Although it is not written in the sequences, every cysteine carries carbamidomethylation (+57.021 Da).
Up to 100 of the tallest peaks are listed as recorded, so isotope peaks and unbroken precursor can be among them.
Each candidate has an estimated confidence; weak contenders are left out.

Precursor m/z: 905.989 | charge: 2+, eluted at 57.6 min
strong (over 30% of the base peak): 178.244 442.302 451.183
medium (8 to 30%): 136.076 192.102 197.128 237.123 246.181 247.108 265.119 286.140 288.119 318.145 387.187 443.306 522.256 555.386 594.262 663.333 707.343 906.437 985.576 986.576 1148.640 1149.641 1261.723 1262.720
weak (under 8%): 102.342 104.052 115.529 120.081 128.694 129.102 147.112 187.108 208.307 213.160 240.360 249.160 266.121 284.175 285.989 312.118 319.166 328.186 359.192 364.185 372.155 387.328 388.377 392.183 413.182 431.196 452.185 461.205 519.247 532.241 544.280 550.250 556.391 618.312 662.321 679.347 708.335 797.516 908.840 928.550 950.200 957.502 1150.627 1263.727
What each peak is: imm. M 104.052, y1-H2O 129.102, imm. Y 136.076, y1 147.112, int(PV) 197.128, int(VI) 213.160, a2 237.123, y2 246.181, b2-H2O 247.108, b2 265.119, b2 M+1 266.121, int(ADV) 286.140, int(TAD) 288.119, b3-H2O 318.145, int(DVI) 328.186, int(TADV) 387.187, int(GMLE) 431.196, y4 442.302, y4 M+1 443.306, b4 451.183, b4 M+1 452.185, a5 522.256, b5-H2O 532.241, b5 550.250, y5 555.386, y5 M+1 556.391, b6 663.333, y7 797.516, y8 928.550, y9 985.576, y9 M+1 986.576, y10 1148.640, y10 M+1 1149.641, y11 1261.723, y11 M+1 1262.720, y11 M+2 1263.727
ID: YTADVIYGMLELPVVK
Posterior probability: 0.50
Other possibilities: YTADVIYGMLEIPVVK (0.50)
These differ only by I and L, which have the same mass.
Precursor neutral mass: 1809.963 Da

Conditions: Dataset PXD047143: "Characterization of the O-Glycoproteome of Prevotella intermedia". The sample derives from Prevotella intermedia ATCC 25611 = DSM 20706. Recorded for this sample: strain: ATCC 25611. Digestion protease: trypsin. Instrument = Orbitrap Fusion Lumos.